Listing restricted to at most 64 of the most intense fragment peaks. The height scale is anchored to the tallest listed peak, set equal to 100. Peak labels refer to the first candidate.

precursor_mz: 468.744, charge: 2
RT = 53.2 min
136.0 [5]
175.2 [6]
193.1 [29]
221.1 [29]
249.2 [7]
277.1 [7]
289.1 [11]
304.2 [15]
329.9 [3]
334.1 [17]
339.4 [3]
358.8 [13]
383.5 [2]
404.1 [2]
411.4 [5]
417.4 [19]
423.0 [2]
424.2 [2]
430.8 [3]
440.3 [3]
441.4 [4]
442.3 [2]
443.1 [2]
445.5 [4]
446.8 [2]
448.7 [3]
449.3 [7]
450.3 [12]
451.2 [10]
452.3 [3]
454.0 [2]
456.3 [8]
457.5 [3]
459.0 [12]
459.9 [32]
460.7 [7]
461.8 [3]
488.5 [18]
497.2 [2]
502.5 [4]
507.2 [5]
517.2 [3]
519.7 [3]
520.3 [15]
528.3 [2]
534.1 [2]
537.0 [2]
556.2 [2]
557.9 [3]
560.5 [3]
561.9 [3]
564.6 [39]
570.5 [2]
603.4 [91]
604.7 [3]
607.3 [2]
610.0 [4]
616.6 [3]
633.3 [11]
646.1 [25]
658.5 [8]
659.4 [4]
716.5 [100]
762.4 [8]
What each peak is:
- 175.2: y1
- 193.1: a2
- 221.1: b2
- 304.2: y2
- 334.1: b3
- 358.8: y6²⁺
- 417.4: y3
- 449.3: b4
- 459.9: prec-H2O²⁺
- 488.5: y4
- 520.3: b5
- 603.4: y5
- 633.3: b6
- 716.5: y6
- 762.4: b7
Peptide: GYLDALER
Est. probability: 0.99
Close rivals: -
Explained intensity: 61%
Bond coverage: 6 of 7
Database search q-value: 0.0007
Neutral mass: 935.473 Da

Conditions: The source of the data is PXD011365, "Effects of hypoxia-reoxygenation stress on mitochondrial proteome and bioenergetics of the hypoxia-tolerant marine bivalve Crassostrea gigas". Organism: Magallana gigas. Experimental condition: material: gill mitochondria. Peptides were produced with trypsin as the protease. Fragmentation was done with CID. Expect fragment mass errors of up to 0.5 m/z.